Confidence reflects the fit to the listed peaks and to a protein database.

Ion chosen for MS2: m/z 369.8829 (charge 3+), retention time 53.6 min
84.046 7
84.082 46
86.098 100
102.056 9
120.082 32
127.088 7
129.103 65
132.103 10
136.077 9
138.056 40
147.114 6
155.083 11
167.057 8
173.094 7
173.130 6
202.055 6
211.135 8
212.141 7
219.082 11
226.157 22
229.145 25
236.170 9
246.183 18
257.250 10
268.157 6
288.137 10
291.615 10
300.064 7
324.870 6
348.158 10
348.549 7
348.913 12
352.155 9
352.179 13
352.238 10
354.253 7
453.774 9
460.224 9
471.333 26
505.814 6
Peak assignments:
ion	m/z
y2	246.18
y4	471.33
y4^2+	236.17
b2	219.08
b2-CH4SO	155.08
b5-CH4SO	460.22
p-CH4SO^3+	348.55
internal PKK	354.25
immonium K-NH3	84.08
immonium L/I	86.10
immonium F	120.08
Top hit: AM[Oxidation]ASFLPKKV, strong, 90%
Formula: C51H86N12O13S | Theoretical neutral mass: 1106.6158 Da | Share of listed intensity explained: 44% | Bond coverage: 3 of 9

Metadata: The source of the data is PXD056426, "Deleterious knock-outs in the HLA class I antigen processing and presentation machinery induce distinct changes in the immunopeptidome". Sample from Homo sapiens. Conditions of this sample: strain: HAP1; material: cultured cells; extract: HLA class I immunopeptides (W6/32 immunoprecipitation). The peptides were not produced by a protease digestion step. Acquisition: HCD on Q Exactive HF.